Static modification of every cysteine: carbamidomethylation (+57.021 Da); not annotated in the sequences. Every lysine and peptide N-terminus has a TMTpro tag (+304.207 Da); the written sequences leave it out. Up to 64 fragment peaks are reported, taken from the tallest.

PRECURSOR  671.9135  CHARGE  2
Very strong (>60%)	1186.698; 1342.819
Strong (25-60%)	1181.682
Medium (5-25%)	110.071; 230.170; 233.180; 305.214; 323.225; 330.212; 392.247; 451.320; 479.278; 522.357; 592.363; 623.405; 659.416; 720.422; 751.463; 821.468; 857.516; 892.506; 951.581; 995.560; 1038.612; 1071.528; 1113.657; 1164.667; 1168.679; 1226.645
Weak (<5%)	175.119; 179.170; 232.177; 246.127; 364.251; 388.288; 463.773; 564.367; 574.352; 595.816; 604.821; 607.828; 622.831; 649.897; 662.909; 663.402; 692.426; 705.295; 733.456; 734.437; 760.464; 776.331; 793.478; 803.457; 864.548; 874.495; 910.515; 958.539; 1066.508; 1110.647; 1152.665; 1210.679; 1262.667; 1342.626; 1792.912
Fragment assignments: 305.214 -> tag ion, 364.251 -> a(1), 392.247 -> b(1), 451.320 -> y(1), 479.278 -> b(2), 522.357 -> y(2), 564.367 -> a(3), 574.352 -> b(3)-H2O, 592.363 -> b(3), 623.405 -> y(3), 662.909 -> precursor-H2O^2, 663.402 -> precursor-NH3^2, 692.426 -> a(4), 720.422 -> b(4), 733.456 -> y(4)-H2O, 734.437 -> y(4)-NH3, 751.463 -> y(4), 793.478 -> a(5), 803.457 -> b(5)-H2O, 821.468 -> b(5), 864.548 -> y(5), 874.495 -> b(6)-H2O, 892.506 -> b(6), 951.581 -> y(6), 1342.819 -> precursor
Peptide: SSLQTAK (99%)
Calculated mass: 1341.8113 Da; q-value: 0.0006; From protein: MIA SH3 domain ER export factor 3 (Mia3, A0ABK0LMS4); Protein positions: 1566-1572; Species: Rattus norvegicus; Stretches of unproven order: none

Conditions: The sample derives from Rattus norvegicus. Sample conditions: material: hippocampus; time: young adult (8 weeks old at start); tmt mix: ethanol gavage and water gavage rats; fraction: 8. Proteins were digested with trypsin. Instrument | Q Exactive HF.